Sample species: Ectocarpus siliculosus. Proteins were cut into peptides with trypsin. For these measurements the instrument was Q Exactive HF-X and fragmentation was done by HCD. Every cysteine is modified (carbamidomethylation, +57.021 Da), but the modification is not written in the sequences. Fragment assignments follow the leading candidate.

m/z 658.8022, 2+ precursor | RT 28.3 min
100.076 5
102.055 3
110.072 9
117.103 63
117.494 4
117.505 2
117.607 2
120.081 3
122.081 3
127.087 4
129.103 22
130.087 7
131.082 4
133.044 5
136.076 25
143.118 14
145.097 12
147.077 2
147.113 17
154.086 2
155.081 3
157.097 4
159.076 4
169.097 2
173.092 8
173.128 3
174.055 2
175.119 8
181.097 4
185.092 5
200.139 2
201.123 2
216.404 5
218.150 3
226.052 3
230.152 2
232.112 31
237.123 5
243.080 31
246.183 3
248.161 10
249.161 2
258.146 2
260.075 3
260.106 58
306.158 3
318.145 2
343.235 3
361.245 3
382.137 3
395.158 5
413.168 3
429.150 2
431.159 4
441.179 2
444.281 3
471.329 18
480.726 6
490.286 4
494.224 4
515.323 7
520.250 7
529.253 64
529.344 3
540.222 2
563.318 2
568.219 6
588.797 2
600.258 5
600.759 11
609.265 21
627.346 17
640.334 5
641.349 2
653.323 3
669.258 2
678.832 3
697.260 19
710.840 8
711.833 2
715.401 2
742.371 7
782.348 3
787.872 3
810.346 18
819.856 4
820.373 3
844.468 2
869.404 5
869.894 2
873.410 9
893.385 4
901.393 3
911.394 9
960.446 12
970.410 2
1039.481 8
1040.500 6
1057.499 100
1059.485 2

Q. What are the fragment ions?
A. 147.11 y1; 248.16 y2; 361.25 y3; 490.29 y4; 627.35 y5; 742.37 y6; 873.41 y7; 960.45 y8; 480.73 y8^2; 1057.50 y9; 529.25 y9^2; 609.27 y10^2; 260.11 b2; 129.10 y1-H2O; 130.09 y1-NH3; 230.15 y2-H2O; 343.24 y3-H2O; 1039.48 y9-H2O; 520.25 y9-H2O^2; 600.26 y10-H2O^2; 600.76 y10-NH3^2; 232.11 a2; 157.10 internal PS-CO; 185.09 internal PS; 382.14 internal DHE; 431.16 internal PSMD; 568.22 internal PSMDH; 697.26 internal PSMDHE; 102.06 immonium E; 110.07 immonium H; 133.04 immonium C(cam)

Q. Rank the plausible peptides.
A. VCPSMDHEITK
Assignment confidence: very strong

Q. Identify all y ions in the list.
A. y1, y2, y3, y4, y5, y6, y7, y8, y9 and y10.